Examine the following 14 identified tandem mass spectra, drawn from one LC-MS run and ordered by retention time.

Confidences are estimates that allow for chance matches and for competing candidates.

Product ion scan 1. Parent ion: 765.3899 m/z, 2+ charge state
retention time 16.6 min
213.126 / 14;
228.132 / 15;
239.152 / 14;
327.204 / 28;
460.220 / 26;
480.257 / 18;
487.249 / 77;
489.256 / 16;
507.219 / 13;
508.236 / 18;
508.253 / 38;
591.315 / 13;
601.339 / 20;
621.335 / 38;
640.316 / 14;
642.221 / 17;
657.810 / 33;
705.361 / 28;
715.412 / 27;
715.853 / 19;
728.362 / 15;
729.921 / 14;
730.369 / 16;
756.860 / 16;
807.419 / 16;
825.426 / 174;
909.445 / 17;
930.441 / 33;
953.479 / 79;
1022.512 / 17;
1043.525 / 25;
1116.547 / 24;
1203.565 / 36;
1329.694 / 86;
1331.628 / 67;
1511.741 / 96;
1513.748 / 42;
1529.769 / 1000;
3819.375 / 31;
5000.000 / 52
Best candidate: AEAHVLHGDIPQDK - very likely
Monoisotopic mass: 1528.7634 Da
Precursor error: +1.2 ppm
Explained intensity: 58%
What each peak is: [(487.249, "y4"), (909.445, "y8"), (1022.512, "y9"), (1329.694, "y12"), (508.253, "b5"), (621.335, "b6"), (930.441, "b9"), (1043.525, "b10"), (480.257, "a5"), (1529.769, "prec")]

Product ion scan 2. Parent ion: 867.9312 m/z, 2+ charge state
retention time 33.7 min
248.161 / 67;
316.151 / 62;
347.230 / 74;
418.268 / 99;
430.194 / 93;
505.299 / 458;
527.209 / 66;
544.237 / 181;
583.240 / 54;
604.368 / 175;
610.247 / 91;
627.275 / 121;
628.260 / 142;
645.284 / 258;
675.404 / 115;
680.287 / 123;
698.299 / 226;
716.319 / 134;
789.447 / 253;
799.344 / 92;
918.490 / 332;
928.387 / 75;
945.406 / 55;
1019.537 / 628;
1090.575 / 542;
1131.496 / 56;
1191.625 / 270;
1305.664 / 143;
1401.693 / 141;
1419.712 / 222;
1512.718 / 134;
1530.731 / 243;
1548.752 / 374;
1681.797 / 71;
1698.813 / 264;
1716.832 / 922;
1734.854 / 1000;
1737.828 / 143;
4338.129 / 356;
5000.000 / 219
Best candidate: SVENNTATENAVSAVTK - near certain
Monoisotopic mass: 1733.8432 Da
Precursor error: +2.7 ppm
Explained intensity: 69%
What each peak is: [(248.161, "y2"), (347.230, "y3"), (418.268, "y4"), (505.299, "y5"), (604.368, "y6"), (675.404, "y7"), (789.447, "y8"), (918.490, "y9"), (1019.537, "y10"), (1090.575, "y11"), (1191.625, "y12"), (1305.664, "y13"), (1419.712, "y14"), (1548.752, "y15"), (316.151, "b3"), (430.194, "b4"), (544.237, "b5"), (645.284, "b6"), (716.319, "b7"), (1131.496, "b11"), (1401.693, "y14-18"), (1530.731, "y15-18"), (527.209, "b5-17"), (627.275, "b6-18"), (628.260, "b6-17"), (1734.854, "prec")]

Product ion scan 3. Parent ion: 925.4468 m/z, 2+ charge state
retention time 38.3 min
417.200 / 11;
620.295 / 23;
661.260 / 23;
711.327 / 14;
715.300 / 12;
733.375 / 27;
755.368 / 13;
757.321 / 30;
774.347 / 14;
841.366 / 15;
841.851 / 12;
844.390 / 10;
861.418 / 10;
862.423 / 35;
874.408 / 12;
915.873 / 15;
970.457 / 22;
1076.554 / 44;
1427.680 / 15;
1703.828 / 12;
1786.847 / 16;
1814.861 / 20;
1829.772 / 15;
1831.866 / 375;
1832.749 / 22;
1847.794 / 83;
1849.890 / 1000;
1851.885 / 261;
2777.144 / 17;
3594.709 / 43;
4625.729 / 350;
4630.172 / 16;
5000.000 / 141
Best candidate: QKC(cam)EDITIELEESQK - very likely
Monoisotopic mass: 1848.8775 Da
Precursor error: +0.8 ppm
Explained intensity: 45%
What each peak is: [(620.295, "y5"), (733.375, "y6"), (862.423, "y7"), (1076.554, "y9"), (861.418, "y14^2"), (661.260, "b5"), (774.347, "b6"), (1703.828, "y14-18"), (757.321, "b6-17"), (970.457, "b8-18"), (1849.890, "prec")]

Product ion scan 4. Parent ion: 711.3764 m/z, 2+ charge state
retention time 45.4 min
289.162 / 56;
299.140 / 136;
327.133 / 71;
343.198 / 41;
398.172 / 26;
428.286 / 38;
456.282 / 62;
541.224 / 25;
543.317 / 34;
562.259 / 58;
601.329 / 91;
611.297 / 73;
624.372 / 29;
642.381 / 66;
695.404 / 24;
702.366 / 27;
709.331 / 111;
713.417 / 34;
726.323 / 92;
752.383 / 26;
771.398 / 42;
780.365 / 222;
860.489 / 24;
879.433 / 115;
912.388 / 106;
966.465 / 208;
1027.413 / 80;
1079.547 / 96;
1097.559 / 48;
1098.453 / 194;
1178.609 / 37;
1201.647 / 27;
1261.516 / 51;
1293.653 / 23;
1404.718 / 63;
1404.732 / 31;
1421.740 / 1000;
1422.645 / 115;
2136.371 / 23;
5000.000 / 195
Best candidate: KDVLSVAFSADNR - near certain
Monoisotopic mass: 1420.7310 Da
Precursor error: +5.1 ppm
Explained intensity: 60%
What each peak is: [(289.162, "y2"), (562.259, "y5"), (709.331, "y6"), (780.365, "y7"), (879.433, "y8"), (966.465, "y9"), (1079.547, "y10"), (1178.609, "y11"), (1293.653, "y12"), (343.198, "b3"), (456.282, "b4"), (543.317, "b5"), (642.381, "b6"), (713.417, "b7"), (860.489, "b8"), (624.372, "b6-18"), (695.404, "b7-18"), (428.286, "a4"), (702.366, "prec-18^2"), (1421.740, "prec")]

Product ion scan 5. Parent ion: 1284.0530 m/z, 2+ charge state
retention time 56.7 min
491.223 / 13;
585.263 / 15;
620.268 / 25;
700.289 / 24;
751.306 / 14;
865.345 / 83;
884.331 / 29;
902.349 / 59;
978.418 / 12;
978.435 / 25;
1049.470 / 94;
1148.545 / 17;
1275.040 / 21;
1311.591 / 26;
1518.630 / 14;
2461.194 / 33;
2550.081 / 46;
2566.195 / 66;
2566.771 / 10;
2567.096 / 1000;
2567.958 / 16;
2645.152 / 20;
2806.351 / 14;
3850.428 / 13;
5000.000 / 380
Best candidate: AAQNAEDSDPDAAYVALNMEDNSR - very likely
Monoisotopic mass: 2566.0878 Da
Precursor error: +1.4 ppm
Explained intensity: 70%
What each peak is: [(491.223, "y4"), (620.268, "y5"), (751.306, "y6"), (865.345, "y7"), (978.435, "y8"), (1049.470, "y9"), (1148.545, "y10"), (1311.591, "y11"), (585.263, "b6"), (700.289, "b7"), (902.349, "b9"), (1518.630, "b15"), (884.331, "b9-18"), (1275.040, "prec-18^2"), (2567.096, "prec")]

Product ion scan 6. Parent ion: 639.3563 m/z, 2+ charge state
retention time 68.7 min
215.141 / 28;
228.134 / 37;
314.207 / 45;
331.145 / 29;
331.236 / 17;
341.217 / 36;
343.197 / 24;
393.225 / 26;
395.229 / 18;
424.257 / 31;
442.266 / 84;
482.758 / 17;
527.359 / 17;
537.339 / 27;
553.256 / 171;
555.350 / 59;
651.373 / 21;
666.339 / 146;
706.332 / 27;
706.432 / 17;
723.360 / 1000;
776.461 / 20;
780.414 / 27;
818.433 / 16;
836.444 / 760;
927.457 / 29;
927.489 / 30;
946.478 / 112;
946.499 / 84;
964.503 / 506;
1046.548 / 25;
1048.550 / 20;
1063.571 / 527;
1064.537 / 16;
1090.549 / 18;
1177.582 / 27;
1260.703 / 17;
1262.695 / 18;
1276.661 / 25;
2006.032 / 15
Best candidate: TIVQLGLC(cam)AFR - near certain
Monoisotopic mass: 1276.6962 Da
Precursor error: +1.5 ppm
Explained intensity: 86%
What each peak is: [(393.225, "y3"), (553.256, "y4"), (666.339, "y5"), (723.360, "y6"), (836.444, "y7"), (964.503, "y8"), (482.758, "y8^2"), (1063.571, "y9"), (215.141, "b2"), (314.207, "b3"), (442.266, "b4"), (555.350, "b5"), (706.332, "y6-17"), (1046.548, "y9-17"), (424.257, "b4-18"), (537.339, "b5-18"), (527.359, "a5"), (228.134, "internal VQ"), (331.145, "internal GLC(cam)"), (341.217, "internal IVQ")]

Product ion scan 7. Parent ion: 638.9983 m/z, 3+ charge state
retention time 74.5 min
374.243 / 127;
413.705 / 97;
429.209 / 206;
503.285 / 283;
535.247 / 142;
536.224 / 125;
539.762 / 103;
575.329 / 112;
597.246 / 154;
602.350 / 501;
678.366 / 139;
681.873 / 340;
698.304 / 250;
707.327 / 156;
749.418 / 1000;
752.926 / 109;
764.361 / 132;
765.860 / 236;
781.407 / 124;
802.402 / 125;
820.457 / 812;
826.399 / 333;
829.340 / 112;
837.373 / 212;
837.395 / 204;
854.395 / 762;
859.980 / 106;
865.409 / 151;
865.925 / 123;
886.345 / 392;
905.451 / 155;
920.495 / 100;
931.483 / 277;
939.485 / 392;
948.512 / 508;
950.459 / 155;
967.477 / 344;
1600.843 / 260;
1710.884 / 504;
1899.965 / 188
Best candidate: WQTHPGFIQAFVENIK - near certain
Monoisotopic mass: 1913.9788 Da
Precursor error: -3.0 ppm
Explained intensity: 70%
What each peak is: [(374.243, "y3"), (503.285, "y4"), (602.350, "y5"), (749.418, "y6"), (820.457, "y7"), (948.512, "y8"), (681.873, "y12^2"), (1600.843, "y14"), (707.327, "b6"), (854.395, "b7"), (967.477, "b8"), (931.483, "y8-17"), (1710.884, "y15-18"), (535.247, "b4-18"), (536.224, "b4-17"), (837.373, "b7-17"), (950.459, "b8-17"), (539.762, "b9-17^2"), (826.399, "a7"), (939.485, "a8")]

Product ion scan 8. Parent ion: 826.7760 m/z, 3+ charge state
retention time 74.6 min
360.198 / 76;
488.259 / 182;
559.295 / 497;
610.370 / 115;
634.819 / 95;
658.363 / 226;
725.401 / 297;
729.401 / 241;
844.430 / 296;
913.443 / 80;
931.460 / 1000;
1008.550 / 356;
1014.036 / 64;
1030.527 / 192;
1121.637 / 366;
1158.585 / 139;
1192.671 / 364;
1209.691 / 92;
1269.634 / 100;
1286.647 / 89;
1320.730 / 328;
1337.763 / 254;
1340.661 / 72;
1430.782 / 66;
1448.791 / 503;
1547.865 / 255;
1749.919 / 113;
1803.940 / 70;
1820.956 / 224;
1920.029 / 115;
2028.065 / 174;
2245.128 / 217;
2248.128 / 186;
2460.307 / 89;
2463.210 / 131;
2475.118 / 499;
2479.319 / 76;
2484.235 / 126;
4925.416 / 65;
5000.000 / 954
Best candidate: LFIVHPTEAIAQQVSDAVAQGQR - near certain
Monoisotopic mass: 2477.3027 Da
Precursor error: +1.4 ppm
Explained intensity: 65%
What each peak is: [(360.198, "y3"), (488.259, "y4"), (559.295, "y5"), (658.363, "y6"), (729.401, "y7"), (844.430, "y8"), (931.460, "y9"), (1030.527, "y10"), (1158.585, "y11"), (1286.647, "y12"), (610.370, "b5"), (1008.550, "b9"), (1121.637, "b10"), (1192.671, "b11"), (1320.730, "b12"), (1448.791, "b13"), (1547.865, "b14"), (1749.919, "b16"), (1820.956, "b17"), (1920.029, "b18"), (913.443, "y9-18"), (634.819, "y12-18^2"), (1340.661, "y13-17"), (1430.782, "b13-18"), (1803.940, "b17-17")]

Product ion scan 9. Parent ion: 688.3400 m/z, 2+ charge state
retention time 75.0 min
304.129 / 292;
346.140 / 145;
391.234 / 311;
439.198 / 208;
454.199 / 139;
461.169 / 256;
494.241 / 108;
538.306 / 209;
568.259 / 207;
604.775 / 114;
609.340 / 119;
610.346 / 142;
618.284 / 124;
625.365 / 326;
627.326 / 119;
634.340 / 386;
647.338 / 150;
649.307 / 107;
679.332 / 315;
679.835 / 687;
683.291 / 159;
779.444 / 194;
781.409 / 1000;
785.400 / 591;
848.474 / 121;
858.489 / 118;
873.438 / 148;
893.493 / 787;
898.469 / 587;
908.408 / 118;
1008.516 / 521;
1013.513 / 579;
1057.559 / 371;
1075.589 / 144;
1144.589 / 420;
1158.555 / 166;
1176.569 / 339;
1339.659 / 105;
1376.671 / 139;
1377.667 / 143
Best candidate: QAYDIC(cam)FFLAK - near certain
Monoisotopic mass: 1374.6642 Da
Precursor error: +0.9 ppm
Explained intensity: 37%
What each peak is: [(625.365, "y5"), (785.400, "y6"), (898.469, "y7"), (1013.513, "y8"), (1176.569, "y9"), (1158.555, "y9-18"), (346.140, "b3-17"), (461.169, "b4-17"), (679.332, "prec-18^2"), (679.835, "prec-17^2"), (568.259, "internal IC(cam)FF")]

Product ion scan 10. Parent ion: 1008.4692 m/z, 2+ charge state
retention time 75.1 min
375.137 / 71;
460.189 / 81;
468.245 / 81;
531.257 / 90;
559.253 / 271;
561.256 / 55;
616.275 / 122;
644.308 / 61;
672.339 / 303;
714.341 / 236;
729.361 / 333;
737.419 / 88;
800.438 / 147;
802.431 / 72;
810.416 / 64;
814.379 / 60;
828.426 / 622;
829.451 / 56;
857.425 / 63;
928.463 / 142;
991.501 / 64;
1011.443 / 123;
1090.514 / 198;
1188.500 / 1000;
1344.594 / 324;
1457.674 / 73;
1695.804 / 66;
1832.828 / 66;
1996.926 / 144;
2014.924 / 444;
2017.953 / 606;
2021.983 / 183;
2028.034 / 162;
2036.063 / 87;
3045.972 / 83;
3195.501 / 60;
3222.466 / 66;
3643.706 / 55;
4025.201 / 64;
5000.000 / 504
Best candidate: AIDC(cam)VIGVPC(cam)FYTDTER - very likely
Monoisotopic mass: 2014.9128 Da
Precursor error: +5.5 ppm
Explained intensity: 45%
What each peak is: [(1188.500, "y9"), (1344.594, "y11"), (1457.674, "y12"), (460.189, "b4"), (559.253, "b5"), (672.339, "b6"), (729.361, "b7"), (828.426, "b8"), (810.416, "b8-18"), (531.257, "a5"), (800.438, "a8")]

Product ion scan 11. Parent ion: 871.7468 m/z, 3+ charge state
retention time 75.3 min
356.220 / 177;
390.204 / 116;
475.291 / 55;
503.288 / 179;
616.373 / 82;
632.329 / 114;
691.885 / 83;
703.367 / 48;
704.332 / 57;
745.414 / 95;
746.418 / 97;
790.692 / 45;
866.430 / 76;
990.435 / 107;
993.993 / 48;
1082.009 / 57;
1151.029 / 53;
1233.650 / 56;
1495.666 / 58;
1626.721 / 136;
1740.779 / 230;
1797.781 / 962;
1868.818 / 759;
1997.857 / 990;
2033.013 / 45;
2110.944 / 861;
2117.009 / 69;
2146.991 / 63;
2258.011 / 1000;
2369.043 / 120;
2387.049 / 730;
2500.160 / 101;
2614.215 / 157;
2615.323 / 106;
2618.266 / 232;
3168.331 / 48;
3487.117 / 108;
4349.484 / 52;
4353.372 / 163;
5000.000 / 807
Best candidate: LLEFLEAGNMDDLYTYC(cam)HRPR - near certain
Monoisotopic mass: 2612.2152 Da
Precursor error: +1.3 ppm
Explained intensity: 72%
What each peak is: [(1495.666, "y11"), (1626.721, "y12"), (1740.779, "y13"), (1797.781, "y14"), (1868.818, "y15"), (1997.857, "y16"), (2110.944, "y17"), (2258.011, "y18"), (2387.049, "y19"), (2500.160, "y20"), (356.220, "b3"), (503.288, "b4"), (616.373, "b5"), (745.414, "b6"), (990.435, "y16-18^2"), (2369.043, "y19-18"), (475.291, "a4"), (390.204, "internal LEF")]

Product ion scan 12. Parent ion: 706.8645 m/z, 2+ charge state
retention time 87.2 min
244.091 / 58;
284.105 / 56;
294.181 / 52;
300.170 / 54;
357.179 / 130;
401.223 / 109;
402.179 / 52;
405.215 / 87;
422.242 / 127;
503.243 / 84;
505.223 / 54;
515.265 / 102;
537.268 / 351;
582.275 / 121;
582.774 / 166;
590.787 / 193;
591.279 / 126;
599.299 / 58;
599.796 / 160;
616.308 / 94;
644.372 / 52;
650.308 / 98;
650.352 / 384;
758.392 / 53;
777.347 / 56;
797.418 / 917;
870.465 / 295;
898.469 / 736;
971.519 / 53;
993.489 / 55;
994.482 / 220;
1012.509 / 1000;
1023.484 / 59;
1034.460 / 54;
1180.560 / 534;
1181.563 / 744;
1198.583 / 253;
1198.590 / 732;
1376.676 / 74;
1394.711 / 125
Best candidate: TLWNTFLDQFK - near certain
Monoisotopic mass: 1411.7136 Da
Precursor error: +0.6 ppm
Explained intensity: 77%
What each peak is: [(294.181, "y2"), (422.242, "y3"), (537.268, "y4"), (650.352, "y5"), (797.418, "y6"), (898.469, "y7"), (1012.509, "y8"), (1198.590, "y9"), (599.796, "y9^2"), (401.223, "b3"), (515.265, "b4"), (616.308, "b5"), (405.215, "y3-17"), (1180.560, "y9-18"), (1181.563, "y9-17"), (590.787, "y9-18^2"), (591.279, "y9-17^2"), (244.091, "internal DQ"), (300.170, "internal LW"), (357.179, "internal LDQ"), (402.179, "internal WNT")]

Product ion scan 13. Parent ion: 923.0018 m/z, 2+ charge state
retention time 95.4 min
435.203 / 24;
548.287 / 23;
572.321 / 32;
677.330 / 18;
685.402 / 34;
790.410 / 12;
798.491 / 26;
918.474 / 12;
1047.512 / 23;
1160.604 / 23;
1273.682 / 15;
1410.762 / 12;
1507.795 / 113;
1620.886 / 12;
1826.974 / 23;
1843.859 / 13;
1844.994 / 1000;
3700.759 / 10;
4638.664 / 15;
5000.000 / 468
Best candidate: (pyro)-QLLPHLLEQLELC(cam)QK - near certain
Monoisotopic mass: 1843.9866 Da
Precursor error: +1.3 ppm
Explained intensity: 72%
What each peak is: [(435.203, "y3"), (548.287, "y4"), (677.330, "y5"), (790.410, "y6"), (918.474, "y7"), (1047.512, "y8"), (1160.604, "y9"), (1273.682, "y10"), (1410.762, "y11"), (1507.795, "y12"), (1620.886, "y13"), (572.321, "b5"), (685.402, "b6"), (798.491, "b7"), (1844.994, "prec")]

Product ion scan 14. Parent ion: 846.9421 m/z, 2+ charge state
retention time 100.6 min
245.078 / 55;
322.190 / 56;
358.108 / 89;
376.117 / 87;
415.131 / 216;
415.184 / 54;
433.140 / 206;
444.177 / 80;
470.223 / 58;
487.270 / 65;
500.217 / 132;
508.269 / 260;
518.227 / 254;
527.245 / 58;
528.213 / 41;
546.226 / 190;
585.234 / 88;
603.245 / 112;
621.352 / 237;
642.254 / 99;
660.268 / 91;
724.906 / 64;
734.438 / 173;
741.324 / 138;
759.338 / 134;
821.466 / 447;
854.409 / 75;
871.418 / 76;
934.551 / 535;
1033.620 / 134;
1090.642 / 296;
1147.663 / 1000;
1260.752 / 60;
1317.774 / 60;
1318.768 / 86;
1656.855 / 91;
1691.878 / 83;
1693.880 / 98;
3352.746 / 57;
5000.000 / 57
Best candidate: EDMGIGGVLSLLWFR - near certain
Monoisotopic mass: 1691.8705 Da
Precursor error: -0.5 ppm
Explained intensity: 85%
What each peak is: [(322.190, "y2"), (508.269, "y3"), (621.352, "y4"), (734.438, "y5"), (821.466, "y6"), (934.551, "y7"), (1033.620, "y8"), (1090.642, "y9"), (1147.663, "y10"), (1260.752, "y11"), (1317.774, "y12"), (724.906, "y13^2"), (245.078, "b2"), (376.117, "b3"), (433.140, "b4"), (546.226, "b5"), (603.245, "b6"), (660.268, "b7"), (759.338, "b8"), (358.108, "b3-18"), (415.131, "b4-18"), (528.213, "b5-18"), (585.234, "b6-18"), (642.254, "b7-18"), (741.324, "b8-18"), (854.409, "b9-18"), (518.227, "a5"), (1318.768, "y12 13C")]

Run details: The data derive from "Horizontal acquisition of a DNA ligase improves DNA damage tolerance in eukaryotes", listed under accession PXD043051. Material from Adineta vaga was analysed. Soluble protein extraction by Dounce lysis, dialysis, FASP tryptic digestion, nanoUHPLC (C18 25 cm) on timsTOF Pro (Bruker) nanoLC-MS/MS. Recorded for this sample: material: whole animal soluble protein extract. Proteins were digested with trypsin. Spectra were acquired on timsTOF Pro.